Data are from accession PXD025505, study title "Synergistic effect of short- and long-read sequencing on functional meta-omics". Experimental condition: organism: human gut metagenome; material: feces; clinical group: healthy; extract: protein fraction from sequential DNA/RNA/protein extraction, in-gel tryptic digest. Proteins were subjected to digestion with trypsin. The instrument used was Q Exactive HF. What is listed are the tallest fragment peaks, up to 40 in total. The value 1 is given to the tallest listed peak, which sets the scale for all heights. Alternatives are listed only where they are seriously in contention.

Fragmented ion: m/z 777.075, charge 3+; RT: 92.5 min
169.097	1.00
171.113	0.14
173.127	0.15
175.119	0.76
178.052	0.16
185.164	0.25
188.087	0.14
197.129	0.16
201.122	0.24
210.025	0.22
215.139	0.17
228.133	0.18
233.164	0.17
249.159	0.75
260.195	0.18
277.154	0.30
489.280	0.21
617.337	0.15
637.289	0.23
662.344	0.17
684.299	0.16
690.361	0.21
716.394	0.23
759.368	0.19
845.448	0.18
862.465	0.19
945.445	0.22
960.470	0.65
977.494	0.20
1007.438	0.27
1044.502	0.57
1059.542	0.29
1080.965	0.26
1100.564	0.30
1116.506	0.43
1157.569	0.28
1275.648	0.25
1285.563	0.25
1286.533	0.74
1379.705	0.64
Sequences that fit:
1. ALC[+57.0215]DEKDLVLIVDEVQTGVGR (almost certain)
Monoisotopic mass: 2328.1995 Da
Matched intensity: 29%
Bond coverage: 10 of 20
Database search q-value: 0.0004
Neutral mass: 2328.203 Da
Residues the ladder does not order: A1-L8, T17-G20
Explained peaks: 175.119 y1, 489.280 y5, 617.337 y6, 716.394 y7, 845.448 y8, 945.445 b8, 960.470 y9, 1044.502 b9, 1059.542 y10, 1157.569 b10